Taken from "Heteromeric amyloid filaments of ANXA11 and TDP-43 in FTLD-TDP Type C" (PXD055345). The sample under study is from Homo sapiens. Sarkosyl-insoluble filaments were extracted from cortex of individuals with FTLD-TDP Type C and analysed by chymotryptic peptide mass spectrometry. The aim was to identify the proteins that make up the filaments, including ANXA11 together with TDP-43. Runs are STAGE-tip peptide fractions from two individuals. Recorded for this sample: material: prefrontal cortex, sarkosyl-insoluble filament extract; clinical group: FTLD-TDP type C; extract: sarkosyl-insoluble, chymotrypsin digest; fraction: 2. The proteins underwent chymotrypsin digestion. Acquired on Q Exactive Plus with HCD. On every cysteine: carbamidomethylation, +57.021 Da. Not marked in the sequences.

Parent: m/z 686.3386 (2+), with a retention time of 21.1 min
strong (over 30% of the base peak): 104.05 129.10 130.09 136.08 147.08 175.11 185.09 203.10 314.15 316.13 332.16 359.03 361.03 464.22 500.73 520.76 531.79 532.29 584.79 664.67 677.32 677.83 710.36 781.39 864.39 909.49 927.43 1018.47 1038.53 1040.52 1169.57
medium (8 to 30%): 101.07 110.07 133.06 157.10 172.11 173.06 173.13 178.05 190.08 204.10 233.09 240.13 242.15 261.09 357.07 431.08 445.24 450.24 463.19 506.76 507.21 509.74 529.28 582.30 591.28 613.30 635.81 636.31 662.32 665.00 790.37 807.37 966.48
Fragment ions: 147.08 [y2 +GA], 204.10 [y3 +G], 332.16 [y4 +Q], 445.24 [y5 +L], 582.30 [y6 +H], 710.36 [y8 +GA], 781.39 [y9 +A], 909.49 [y10 +K], 1038.53 [y11 +E], 1169.57 [y12 +M], 635.81 [y13 2+ +T], 203.10 [b2 +TT], 463.19 [b4 +ME], 591.28 [b5 +K], 662.32 [b6 +A], 927.43 [b9 +GAH], 464.22 [b9 2+], 1040.52 [b10 +L], 520.76 [b10 2+], 584.79 [b11 2+ +Q], 613.30 [b12 2+ +G], 314.15 [y4-H2O], 636.31 [y7-NH3], 185.09 [b2-H2O], 316.13 [b3-H2O], 175.11 [a2], 677.83 [prec-NH3 2+], 233.09 [TM internal], 242.15 [LQ internal], 261.09 [ME internal], 101.07 [immonium Q], 104.05 [immonium M], 110.07 [immonium H]
Top hit: TTMEKAGAHLQGGA 99%
Calculated mass: 1370.6612 Da
Intensity explained: 56%
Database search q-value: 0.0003
Source protein: Glyceraldehyde-3-phosphate dehydrogenase (GAPDH, P04406)
Protein's organism: Homo sapiens
Residues the ladder does not order: G7-A8, G13-A14